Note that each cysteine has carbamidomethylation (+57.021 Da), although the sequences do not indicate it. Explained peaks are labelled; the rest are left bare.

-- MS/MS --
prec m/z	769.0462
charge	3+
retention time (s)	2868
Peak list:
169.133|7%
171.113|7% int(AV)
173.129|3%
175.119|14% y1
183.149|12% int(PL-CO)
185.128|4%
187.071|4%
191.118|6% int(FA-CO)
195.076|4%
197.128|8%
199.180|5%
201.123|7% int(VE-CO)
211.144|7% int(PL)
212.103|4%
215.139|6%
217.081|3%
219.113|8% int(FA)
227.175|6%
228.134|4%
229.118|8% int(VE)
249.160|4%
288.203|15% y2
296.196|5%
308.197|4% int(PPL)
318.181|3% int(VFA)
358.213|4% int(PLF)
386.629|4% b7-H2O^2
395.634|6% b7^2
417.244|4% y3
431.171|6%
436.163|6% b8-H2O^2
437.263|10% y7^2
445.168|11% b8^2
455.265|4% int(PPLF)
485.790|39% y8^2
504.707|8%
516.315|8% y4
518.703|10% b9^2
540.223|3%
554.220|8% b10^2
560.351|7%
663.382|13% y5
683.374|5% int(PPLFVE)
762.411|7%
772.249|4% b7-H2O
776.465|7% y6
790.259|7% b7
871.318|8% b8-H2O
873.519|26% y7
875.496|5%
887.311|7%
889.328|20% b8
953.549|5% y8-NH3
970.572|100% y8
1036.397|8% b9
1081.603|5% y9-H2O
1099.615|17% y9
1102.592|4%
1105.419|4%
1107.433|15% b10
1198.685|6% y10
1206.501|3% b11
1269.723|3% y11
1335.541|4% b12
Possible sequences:
* M(ox)CSHNGSVFAVEPPLFVELR	confident
Modifications: oxidation on M1
Formula: C102H157N27O30S2
Theoretical neutral mass: 2304.1031 Da
Precursor mass error: +5.9 ppm
Cleavages seen: 13 of 19
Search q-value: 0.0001
Source protein: Elongation factor P (efp, C7GF78)
Protein positions: 113-132
Organism: Roseburia intestinalis
Order not shown by the fragments: M1-S7

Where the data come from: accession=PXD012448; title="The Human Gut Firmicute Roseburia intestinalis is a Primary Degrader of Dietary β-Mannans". Derived from Roseburia intestinalis L1-82. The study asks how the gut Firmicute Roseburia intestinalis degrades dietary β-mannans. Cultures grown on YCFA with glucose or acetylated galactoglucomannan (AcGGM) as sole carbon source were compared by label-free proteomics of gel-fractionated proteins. Conditions of this sample: strain: L1-82; genome: PRJNA30005; medium: YCFA with 0.5% glucose; time: mid-exponential phase. Proteins were cut into peptides with trypsin. Acquisition: HCD on Q Exactive.